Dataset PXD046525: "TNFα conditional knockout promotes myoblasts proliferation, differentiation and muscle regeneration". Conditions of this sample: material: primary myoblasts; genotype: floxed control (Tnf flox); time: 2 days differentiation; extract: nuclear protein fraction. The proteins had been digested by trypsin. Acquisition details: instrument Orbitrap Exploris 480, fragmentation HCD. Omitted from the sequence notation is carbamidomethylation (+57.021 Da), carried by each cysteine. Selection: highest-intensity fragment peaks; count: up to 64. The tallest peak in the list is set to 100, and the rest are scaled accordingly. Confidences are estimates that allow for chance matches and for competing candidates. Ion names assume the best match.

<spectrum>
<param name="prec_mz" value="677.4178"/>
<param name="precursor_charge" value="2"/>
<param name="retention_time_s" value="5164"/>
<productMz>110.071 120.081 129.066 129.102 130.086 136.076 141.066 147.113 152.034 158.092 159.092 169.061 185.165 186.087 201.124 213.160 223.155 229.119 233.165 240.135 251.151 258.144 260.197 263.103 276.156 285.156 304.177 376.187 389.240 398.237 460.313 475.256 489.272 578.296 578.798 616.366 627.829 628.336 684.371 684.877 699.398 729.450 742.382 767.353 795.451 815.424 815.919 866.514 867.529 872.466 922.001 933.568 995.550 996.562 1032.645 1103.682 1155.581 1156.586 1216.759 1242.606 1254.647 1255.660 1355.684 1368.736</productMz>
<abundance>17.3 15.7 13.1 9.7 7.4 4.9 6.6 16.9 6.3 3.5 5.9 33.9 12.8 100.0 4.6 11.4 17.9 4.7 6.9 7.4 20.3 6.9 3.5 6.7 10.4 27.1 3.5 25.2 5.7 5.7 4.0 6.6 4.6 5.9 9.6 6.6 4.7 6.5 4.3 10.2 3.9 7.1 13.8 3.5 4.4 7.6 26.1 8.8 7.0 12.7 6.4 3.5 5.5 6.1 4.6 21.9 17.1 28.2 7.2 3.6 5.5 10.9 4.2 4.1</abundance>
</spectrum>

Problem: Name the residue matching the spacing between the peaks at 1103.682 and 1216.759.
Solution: The gap comes to 113.077. The residue that fits is leucine or isoleucine (L/I), residue mass 113.084.

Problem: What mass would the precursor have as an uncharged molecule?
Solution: It is 1352.821 Da, since (m/z − 1.00728) × 2 gives that value.

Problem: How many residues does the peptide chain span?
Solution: Residues: 12.

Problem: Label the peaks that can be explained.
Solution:
147.113: y1 +K
260.197: y2 +L
460.313: y4 +SL
933.568: y8
1032.645: y9 +V
1103.682: y10 +A
1216.759: y11 +L
251.151: b2 +HL
795.451: b7
129.102: y1-H2O
130.086: y1-NH3
304.177: b3-H2O
223.155: a2
285.156: AVN internal
398.237: LAVN internal
110.071: imm. H
120.081: imm. F

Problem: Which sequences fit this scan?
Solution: HLAVNFLVSLLK (99%)

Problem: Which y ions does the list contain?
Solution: y1, y2, y4, y8, y9, y10 and y11.

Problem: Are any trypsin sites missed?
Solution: There are none.

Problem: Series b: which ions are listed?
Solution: b2 and b7.